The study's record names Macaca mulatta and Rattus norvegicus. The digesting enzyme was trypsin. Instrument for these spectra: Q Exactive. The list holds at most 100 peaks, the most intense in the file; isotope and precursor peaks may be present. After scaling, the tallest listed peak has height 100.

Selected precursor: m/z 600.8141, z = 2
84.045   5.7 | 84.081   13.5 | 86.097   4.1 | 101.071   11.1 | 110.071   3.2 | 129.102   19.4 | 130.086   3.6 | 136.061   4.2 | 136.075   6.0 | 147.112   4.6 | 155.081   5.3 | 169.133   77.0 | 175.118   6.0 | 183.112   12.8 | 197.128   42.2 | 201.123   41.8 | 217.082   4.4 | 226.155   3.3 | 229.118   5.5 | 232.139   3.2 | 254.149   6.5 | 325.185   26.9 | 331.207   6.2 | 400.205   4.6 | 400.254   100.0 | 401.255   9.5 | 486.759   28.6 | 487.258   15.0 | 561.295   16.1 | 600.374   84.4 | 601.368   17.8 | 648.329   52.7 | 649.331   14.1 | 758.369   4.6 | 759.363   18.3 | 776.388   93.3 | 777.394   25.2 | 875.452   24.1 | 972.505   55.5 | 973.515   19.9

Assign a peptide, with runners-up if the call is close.
EVPVQSTEVGR
Assignment confidence: 0.99
Close rivals: none

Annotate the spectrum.
y1 175.118
y2 232.139
y3 331.207
y5 561.295
y6 648.329
y7 776.388
y8 875.452
y9 972.505
y9^2 486.759
b2 229.118
y7-H2O 758.369
y7-NH3 759.363
a2 201.123
internal VP-CO 169.133
internal VP 197.128
internal PVQ 325.185
Imm-E-H2O 84.045
Imm-Q 101.071
y9^2 M+1 487.258
y6 M+1 649.331
y7 M+1 777.394
y9 M+1 973.515

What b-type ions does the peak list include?
b2.

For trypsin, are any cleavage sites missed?
Zero missed sites.

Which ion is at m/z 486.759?
The signal at m/z 486.759 is annotated y9^2: the last 9 residues (PVQSTEVGR), charge 2+.

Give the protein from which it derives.
LRR binding FLII interacting protein 1 (LRRFIP1, A0A5F8A9S6, Macaca mulatta), residues 486 to 496; it is shared, with other genes numbering 1.